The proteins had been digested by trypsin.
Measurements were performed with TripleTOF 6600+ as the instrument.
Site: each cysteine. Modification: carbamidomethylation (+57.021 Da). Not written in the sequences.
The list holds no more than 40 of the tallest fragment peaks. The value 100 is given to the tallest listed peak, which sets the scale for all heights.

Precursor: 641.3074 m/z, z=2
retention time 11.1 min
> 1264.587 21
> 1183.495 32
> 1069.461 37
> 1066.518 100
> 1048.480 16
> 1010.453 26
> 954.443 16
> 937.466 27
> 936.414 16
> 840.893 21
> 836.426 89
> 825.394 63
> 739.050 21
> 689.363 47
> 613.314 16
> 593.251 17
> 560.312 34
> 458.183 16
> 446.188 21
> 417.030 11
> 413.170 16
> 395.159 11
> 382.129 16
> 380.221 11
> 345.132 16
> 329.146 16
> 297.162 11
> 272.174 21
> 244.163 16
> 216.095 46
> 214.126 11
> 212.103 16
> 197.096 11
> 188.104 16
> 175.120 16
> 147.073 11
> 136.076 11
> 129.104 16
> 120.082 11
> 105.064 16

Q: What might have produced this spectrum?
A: SQETFETNVAR (prob. 99%)

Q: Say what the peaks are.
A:
* 120.082 = immonium F
* 175.120 = y1
* 188.104 = a2
* 216.095 = b2
* 446.188 = b4
* 560.312 = y5
* 593.251 = b5
* 689.363 = y6
* 836.426 = y7
* 937.466 = y8
* 1066.518 = y9

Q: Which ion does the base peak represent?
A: The ion y9 accounts for m/z 1066.518: the last 9 residues (ETFETNVAR), charge 1+.

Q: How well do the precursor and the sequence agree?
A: Calc. m/z 641.3071, error +0.4 ppm.

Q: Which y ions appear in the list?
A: y1, y5, y6, y7, y8 and y9.